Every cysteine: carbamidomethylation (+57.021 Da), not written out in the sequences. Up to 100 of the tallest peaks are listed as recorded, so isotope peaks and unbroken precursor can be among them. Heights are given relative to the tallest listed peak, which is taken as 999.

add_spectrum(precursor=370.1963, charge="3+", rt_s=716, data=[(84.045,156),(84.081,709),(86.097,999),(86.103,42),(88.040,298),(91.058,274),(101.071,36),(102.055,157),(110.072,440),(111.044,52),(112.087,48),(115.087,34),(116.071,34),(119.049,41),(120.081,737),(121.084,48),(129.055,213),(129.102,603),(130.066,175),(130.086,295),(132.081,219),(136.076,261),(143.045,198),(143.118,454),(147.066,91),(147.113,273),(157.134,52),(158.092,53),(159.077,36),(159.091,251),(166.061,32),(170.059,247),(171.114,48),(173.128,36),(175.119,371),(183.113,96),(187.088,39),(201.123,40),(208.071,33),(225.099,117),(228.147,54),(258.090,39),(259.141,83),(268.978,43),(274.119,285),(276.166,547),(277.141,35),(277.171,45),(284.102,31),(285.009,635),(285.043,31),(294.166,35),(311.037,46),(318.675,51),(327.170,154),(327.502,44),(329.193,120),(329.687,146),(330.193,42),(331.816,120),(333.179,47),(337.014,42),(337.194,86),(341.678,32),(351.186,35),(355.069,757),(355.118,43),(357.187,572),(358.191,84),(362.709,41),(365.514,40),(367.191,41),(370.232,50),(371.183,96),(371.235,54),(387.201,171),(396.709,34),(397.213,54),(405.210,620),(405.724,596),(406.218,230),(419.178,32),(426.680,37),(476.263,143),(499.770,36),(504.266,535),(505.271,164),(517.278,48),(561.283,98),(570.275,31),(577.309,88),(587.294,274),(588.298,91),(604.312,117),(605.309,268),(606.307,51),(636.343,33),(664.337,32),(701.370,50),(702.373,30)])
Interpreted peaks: 175.119 -> y1 +R, 276.166 -> y2 +T, 405.210 -> y3 +E, 228.147 -> b2 +RA, 357.187 -> b3 +E, 504.266 -> b4 +F, 605.309 -> b5 +T, 158.092 -> y1-NH3, 259.141 -> y2-NH3, 387.201 -> y3-H2O, 294.166 -> y5-H2O++, 587.294 -> b5-H2O, 329.193 -> a3, 476.263 -> a4, 577.309 -> a5, 84.045 -> Imm-E-H2O, 102.055 -> Imm-E, 112.087 -> Imm-R-NH3, 120.081 -> Imm-F, 121.084 -> Imm-F isotope, 277.171 -> y2 isotope, 330.193 -> a3 isotope, 358.191 -> b3 isotope, 505.271 -> b4 isotope, 588.298 -> b5-H2O isotope, 606.307 -> b5 isotope
Best hit: RAEFTVETR [99%]
Mods: none
Formula: C47H77N15O16
Precursor mass error: -0.2 ppm
Matched intensity: 33%
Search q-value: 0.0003
Species: Homo sapiens
Neutral mass: 1107.567 Da
Stretches of unproven order: R1-A2

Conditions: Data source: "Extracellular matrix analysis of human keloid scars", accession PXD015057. Sample organism: Homo sapiens. Conditions of this sample: material: dermis (de-epithelialized skin); extract: 0.5 M sodium chloride (loosely bound ECM fraction). Peptides were produced with trypsin as the protease. For these measurements the instrument was Q Exactive.